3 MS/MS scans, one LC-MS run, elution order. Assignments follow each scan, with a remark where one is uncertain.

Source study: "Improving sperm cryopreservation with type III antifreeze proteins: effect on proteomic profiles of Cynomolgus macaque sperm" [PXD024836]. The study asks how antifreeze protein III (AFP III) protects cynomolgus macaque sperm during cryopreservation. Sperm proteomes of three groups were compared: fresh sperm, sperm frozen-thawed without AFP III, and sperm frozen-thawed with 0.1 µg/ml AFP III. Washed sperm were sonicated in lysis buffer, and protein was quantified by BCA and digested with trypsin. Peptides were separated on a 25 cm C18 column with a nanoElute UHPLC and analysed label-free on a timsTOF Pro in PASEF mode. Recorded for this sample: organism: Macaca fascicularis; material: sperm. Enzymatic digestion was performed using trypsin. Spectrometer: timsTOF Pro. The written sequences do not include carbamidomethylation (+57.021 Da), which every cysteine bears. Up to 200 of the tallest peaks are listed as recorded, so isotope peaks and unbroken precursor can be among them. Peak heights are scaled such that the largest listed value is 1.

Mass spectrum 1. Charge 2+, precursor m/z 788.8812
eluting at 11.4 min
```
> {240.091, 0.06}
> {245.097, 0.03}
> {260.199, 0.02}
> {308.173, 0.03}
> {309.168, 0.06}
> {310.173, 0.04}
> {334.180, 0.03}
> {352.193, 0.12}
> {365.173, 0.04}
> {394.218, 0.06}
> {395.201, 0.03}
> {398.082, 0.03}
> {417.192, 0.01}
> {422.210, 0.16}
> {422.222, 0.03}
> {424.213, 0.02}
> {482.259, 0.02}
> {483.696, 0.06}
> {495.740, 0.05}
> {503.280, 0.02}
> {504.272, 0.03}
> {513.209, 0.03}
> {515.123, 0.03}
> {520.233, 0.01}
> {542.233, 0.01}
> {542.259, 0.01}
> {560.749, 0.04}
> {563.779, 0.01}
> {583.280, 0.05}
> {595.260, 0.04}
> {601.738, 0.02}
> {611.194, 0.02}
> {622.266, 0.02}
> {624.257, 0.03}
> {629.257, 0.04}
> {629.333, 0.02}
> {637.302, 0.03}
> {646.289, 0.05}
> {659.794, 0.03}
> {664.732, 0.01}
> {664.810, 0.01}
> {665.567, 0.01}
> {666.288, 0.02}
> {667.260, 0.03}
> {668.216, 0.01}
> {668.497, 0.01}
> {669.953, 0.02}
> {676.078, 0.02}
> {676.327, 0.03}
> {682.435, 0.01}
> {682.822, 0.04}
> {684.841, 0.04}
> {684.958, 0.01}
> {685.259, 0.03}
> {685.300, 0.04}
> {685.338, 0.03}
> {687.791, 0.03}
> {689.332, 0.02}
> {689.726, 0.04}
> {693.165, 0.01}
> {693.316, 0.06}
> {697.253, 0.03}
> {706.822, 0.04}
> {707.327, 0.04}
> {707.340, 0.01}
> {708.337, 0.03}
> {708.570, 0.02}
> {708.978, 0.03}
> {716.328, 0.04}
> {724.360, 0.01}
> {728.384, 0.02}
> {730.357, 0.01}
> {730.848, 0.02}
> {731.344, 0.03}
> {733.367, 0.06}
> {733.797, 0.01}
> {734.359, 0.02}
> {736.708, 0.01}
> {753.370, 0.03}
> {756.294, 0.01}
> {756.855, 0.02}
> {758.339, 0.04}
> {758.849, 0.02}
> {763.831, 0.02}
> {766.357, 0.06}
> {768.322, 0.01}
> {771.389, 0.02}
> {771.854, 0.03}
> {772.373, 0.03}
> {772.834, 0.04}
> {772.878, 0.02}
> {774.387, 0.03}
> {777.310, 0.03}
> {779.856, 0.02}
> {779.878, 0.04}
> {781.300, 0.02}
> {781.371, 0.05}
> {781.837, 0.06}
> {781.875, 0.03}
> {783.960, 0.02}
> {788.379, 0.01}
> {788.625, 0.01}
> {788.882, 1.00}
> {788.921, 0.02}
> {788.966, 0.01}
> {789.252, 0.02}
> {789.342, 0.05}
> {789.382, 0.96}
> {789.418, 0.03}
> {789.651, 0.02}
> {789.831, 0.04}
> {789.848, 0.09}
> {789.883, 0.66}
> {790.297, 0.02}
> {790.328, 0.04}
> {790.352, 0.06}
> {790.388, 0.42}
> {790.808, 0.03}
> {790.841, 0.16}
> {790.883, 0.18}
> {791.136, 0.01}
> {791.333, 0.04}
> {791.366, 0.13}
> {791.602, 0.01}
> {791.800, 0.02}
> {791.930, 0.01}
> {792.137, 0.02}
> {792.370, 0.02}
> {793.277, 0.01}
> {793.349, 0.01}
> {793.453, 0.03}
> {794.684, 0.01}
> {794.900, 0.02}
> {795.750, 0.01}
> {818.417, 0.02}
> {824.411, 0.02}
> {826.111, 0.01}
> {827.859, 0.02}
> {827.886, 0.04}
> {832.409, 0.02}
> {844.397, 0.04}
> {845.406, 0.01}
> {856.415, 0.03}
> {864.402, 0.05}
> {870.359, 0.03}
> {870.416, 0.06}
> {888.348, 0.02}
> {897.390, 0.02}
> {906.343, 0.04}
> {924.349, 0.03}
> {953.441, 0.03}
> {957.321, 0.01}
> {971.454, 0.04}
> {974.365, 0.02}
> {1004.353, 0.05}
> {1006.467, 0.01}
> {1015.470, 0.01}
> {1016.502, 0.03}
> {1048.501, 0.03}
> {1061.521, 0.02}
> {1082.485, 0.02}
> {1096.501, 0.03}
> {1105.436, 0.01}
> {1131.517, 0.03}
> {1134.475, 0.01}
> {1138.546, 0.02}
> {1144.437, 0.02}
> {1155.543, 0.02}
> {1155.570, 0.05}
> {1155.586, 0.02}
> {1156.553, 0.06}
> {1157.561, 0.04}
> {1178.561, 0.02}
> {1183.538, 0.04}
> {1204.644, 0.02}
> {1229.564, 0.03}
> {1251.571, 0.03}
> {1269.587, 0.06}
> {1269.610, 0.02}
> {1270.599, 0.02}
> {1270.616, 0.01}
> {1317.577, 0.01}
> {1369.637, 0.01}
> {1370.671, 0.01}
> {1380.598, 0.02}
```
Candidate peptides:
1. AHVNPSTHTENELK (confidence 0.99)
Fragment ions:
- 260.199: y(2)
- 308.173: b(3)
- 394.218: a(4)
- 422.210: b(4)
- 503.280: y(4)
- 676.327: y(12)-NH3++
- 684.841: y(12)++
- 689.332: b(7)-H2O
- 706.822: b(13)-H2O++
- 707.327: b(13)-NH3++
- 707.340: b(7)
- 733.367: y(6)
- 753.370: y(13)++
- 779.878: precursor-H2O++
- 788.882: precursor++
- 844.397: b(8)
- 845.406: b(8) iso1
- 870.416: y(7)
- 1138.546: y(10)-NH3
- 1155.570: y(10)
- 1251.571: y(11)-H2O
- 1269.587: y(11)
- 1270.599: y(11) iso1
- 1317.577: b(12)

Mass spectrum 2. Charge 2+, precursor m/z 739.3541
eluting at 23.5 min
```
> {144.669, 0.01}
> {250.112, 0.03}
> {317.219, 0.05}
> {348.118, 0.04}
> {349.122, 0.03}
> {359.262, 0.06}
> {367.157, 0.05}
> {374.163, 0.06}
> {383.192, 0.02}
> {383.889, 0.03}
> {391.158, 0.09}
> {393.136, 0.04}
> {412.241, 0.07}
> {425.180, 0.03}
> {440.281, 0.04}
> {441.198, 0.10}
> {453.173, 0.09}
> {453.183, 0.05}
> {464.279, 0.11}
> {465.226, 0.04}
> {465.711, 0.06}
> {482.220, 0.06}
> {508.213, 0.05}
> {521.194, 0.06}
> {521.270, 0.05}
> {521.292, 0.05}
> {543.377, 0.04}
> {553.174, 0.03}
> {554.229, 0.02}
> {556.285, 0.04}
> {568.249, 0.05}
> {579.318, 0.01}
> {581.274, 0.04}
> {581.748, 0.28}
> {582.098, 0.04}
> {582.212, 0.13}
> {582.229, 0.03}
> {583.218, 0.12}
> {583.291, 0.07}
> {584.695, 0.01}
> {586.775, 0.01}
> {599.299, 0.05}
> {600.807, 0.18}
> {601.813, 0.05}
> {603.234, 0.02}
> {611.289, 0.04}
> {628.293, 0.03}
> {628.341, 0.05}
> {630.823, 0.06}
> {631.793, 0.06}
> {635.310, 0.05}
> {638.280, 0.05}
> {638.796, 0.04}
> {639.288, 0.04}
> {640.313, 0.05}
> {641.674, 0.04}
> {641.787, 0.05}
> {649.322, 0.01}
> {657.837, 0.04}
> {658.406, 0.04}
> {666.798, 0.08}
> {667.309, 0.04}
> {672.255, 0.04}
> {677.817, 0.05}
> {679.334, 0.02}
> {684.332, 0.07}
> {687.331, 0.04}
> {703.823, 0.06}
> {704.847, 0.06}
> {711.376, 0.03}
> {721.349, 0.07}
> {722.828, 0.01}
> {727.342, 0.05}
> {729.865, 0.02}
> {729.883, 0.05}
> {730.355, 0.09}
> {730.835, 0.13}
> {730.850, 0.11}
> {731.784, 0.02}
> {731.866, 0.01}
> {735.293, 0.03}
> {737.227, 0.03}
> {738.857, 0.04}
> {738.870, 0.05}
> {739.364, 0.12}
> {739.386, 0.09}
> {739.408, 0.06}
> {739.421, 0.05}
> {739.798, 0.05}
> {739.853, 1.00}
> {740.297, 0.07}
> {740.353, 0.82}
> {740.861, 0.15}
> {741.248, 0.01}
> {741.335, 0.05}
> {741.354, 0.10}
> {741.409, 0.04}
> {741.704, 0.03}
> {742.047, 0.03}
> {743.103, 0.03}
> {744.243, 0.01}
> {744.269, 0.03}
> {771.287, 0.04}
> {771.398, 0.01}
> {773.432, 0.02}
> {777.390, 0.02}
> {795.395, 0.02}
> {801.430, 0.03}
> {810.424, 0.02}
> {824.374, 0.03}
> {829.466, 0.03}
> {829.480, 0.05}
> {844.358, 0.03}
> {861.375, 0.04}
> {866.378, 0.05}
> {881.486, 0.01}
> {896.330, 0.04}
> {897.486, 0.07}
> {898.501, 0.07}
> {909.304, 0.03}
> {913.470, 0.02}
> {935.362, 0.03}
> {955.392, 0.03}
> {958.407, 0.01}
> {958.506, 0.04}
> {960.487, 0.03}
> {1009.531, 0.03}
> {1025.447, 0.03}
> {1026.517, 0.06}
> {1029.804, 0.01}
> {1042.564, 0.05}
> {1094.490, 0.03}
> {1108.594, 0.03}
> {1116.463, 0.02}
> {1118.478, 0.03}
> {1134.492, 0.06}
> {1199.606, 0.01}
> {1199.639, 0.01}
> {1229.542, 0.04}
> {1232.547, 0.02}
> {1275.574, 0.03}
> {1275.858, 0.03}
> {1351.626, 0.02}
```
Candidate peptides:
1. YN[-17.0265]SATEGNDIALVK (confidence 0.35)
Fragment ions:
- 348.118: b(3)
- 359.262: y(3)
- 521.292: y(10)-H2O++
- 543.377: y(5)
- 600.807: y(12)-NH3++
- 649.322: y(13)-NH3++
- 657.837: y(13)++
- 658.406: y(6)
- 730.355: precursor-H2O++
- 730.850: precursor-NH3++
- 829.480: y(8)
- 958.506: y(9)
- 1199.606: y(12)-H2O
- 1232.547: b(12)

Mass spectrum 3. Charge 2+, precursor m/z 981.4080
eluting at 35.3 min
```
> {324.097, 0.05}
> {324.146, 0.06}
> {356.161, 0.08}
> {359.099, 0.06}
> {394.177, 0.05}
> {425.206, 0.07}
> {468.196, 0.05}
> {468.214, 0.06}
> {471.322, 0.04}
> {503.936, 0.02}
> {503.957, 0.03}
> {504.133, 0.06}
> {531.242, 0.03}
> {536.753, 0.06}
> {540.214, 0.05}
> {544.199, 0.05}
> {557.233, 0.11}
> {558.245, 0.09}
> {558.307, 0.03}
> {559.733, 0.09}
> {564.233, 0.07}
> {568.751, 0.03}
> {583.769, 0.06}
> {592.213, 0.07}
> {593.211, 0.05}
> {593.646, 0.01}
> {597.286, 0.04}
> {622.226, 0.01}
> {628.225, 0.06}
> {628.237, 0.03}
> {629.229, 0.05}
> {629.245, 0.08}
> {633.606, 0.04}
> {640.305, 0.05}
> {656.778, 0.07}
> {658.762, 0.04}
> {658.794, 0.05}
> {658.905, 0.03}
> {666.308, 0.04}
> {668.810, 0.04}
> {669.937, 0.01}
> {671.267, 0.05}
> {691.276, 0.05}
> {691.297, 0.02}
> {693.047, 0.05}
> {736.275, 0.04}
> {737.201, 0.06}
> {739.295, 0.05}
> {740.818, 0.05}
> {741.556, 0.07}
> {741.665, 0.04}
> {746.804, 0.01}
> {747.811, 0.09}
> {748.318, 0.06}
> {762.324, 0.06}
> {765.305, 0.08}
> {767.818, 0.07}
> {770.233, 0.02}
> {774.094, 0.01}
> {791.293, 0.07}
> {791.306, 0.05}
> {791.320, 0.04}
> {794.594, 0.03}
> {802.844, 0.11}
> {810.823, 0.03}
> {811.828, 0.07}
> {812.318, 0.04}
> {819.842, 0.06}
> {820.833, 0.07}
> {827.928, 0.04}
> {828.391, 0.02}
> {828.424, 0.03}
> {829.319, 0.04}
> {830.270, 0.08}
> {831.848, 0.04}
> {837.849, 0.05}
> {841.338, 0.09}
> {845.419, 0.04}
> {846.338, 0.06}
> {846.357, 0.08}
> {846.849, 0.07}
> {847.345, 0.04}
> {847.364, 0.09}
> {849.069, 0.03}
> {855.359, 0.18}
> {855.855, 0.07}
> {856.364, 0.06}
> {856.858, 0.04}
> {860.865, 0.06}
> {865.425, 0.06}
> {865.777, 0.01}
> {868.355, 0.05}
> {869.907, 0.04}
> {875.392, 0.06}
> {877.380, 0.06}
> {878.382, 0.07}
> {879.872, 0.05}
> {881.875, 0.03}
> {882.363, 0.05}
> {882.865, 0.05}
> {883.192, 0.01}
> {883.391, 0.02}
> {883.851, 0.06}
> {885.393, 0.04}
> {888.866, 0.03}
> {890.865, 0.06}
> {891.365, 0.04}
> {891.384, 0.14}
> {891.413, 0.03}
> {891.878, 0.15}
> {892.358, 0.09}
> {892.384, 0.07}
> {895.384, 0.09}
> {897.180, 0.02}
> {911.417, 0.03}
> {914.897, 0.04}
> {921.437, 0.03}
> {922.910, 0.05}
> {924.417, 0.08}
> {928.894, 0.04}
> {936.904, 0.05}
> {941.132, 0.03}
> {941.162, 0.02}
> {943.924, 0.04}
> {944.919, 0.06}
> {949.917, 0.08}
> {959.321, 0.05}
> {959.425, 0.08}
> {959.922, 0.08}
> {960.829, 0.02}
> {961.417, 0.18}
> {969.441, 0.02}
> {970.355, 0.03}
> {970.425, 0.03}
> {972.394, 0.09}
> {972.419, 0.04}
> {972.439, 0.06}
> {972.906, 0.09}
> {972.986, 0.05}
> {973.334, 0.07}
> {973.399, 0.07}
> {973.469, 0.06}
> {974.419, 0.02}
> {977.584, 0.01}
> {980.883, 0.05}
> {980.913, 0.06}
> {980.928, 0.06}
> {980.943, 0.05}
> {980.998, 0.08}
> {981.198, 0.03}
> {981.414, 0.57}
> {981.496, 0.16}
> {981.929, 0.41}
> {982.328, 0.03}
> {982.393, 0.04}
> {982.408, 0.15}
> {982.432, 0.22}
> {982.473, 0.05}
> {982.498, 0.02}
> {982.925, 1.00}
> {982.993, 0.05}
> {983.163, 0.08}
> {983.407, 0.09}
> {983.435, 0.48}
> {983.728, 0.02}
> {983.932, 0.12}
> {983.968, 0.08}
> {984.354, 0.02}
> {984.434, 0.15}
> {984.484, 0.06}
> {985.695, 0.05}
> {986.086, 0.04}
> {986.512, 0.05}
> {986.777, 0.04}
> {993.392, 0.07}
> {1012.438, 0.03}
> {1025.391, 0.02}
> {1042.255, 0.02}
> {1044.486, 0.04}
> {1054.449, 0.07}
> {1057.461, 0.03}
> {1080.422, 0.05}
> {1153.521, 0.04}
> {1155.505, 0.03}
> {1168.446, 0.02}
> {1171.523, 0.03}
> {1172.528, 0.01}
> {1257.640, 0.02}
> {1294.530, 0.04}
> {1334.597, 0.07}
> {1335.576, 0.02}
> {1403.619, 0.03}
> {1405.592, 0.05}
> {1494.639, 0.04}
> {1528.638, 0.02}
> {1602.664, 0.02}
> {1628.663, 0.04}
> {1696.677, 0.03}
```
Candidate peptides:
1. QAHGYPDLSTTYCGSAAY (confidence 0.99)
Fragment ions:
- 394.177: b(4)
- 468.214: y(5)
- 540.214: b(5)-NH3
- 628.237: y(6)
- 658.794: b(12)-H2O++
- 739.295: b(13)-NH3++
- 747.811: b(13)++
- 748.318: b(13)++ iso1
- 767.818: b(14)-NH3++
- 791.306: y(7)
- 810.823: b(15)-H2O++
- 819.842: b(15)++
- 846.357: b(16)-H2O++
- 855.359: b(16)++
- 855.855: b(16)++ iso1
- 856.364: b(16)++ iso2
- 856.858: b(16)++ iso3
- 881.875: y(16)++
- 882.363: b(17)-NH3++
- 882.865: b(17)-NH3++ iso1
- 890.865: b(17)++
- 891.365: b(17)++ iso1
- 892.358: y(8)
- 969.441: b(9)
- 972.419: precursor-H2O++
- 981.414: precursor++
- 993.392: y(9)
- 1080.422: y(10)
- 1153.521: b(11)-H2O
- 1171.523: b(11)
- 1172.528: b(11) iso1
- 1334.597: b(12)
- 1405.592: y(13)
- 1494.639: b(13)